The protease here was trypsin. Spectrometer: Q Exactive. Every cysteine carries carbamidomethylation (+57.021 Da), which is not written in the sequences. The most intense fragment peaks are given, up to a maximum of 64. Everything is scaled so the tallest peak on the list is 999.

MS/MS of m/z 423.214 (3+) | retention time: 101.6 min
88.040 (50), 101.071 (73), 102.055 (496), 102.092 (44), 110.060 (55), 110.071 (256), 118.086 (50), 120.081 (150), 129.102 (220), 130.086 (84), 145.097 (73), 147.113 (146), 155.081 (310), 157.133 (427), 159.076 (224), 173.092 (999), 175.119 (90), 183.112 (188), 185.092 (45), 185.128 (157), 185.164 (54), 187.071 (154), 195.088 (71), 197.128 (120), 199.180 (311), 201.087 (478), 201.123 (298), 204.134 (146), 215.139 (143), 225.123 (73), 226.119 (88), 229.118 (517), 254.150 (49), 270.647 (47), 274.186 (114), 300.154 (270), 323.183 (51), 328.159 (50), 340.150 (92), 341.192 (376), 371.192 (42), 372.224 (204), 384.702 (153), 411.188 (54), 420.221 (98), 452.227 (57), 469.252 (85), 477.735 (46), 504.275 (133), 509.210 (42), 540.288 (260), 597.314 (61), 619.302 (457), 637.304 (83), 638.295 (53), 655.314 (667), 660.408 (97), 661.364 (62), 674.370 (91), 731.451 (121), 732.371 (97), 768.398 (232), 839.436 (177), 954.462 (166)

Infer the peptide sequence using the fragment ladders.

The neutral mass calculated from the precursor m/z 423.214 and charge 3+ is 1266.620 Da.

From the C-terminus, the y series, with water plus one proton (19.018) as its origin:
y1 147.113: +128.095 = K
y2 204.134: +57.021 = G
y3 341.192: +137.058 = H
y4 469.252: +128.060 = Q
y5 540.288: +71.036 = A
y6 655.314: +115.026 = D
y7 768.398: +113.084 = L/I
y8 839.436: +71.038 = A
y9 954.462: +115.026 = D
Remainder from the last y ion to MH+: 313.17 = an open gap

Together the steps give (313.17 Da)DALDAQHGK, with each open stretch written as its mass. Mass does not tell L from I, so L stands for either.

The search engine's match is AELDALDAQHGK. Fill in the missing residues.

313.17 = AEL (calculated 313.164)
Calculated mass 1266.620 Da; observed 1266.620 Da.

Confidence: confident
Ion assignments: 88.040 imm D, 101.071 imm Q, 102.055 imm E, 110.071 imm H, 129.102 y1-H2O, 130.086 y1-NH3, 147.113 y1, 157.133 int AL-CO, 159.076 int DA-CO, 173.092 a2, 185.128 int AL, 187.071 int DA, 195.088 int HG, 201.087 b2, 201.123 int LD-CO, 204.134 y2, 229.118 int LD, 270.647 y5 2+, 300.154 int LDA, 323.183 y3-H2O, 328.159 y6 2+, 341.192 y3, 371.192 int ALDA, 384.702 y7 2+, 411.188 b4-H2O, 420.221 y8 2+, 452.227 y4-NH3, 469.252 y4, 477.735 y9 2+, 540.288 y5, 637.304 y6-H2O, 655.314 y6, 768.398 y7, 839.436 y8, 954.462 y9